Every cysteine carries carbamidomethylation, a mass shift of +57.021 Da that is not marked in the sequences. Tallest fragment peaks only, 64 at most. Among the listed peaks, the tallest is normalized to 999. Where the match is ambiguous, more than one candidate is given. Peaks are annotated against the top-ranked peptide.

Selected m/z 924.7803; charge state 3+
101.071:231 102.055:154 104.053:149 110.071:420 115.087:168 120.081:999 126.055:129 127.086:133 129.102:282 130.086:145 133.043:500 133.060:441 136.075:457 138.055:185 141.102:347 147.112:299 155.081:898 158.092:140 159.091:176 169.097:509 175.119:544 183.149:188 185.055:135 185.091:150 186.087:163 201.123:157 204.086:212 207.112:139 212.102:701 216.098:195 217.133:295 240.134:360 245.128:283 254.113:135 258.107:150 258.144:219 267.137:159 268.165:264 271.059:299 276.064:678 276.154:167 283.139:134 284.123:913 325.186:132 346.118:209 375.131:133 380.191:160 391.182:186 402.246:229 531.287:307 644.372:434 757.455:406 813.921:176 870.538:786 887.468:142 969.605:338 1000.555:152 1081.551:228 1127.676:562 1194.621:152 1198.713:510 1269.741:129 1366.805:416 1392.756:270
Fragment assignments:
* 175.119 = y1
* 402.246 = y3
* 531.287 = y4
* 644.372 = y5
* 757.455 = y6
* 870.538 = y7
* 969.605 = y8
* 1127.676 = y10
* 1198.713 = y11
* 1269.741 = y12
* 1366.805 = y13
* 276.064 = b2
* 375.131 = b3
* 158.092 = y1-NH3
* 240.134 = internal PAA
* 258.144 = internal GTV
* 283.139 = internal ANP
* 346.118 = internal NAC
* 102.055 = immonium E
* 133.043 = immonium C(cam)
Sequences that fit:
  DCVGSEVENACANPAAGTVILLENLR [0.99]
Monoisotopic mass: 2771.3218 Da
Matched intensity: 37%
Backbone bonds with an ion: 13 of 25
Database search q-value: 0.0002
From protein: Phosphoglycerate kinase 1 (Pgk1, P16617)
Position in protein: 98-123

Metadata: Sample origin: Rattus norvegicus. Experimental condition: method: nanoLC-MS/MS, data-dependent acquisition, label-free. The digestion used trypsin.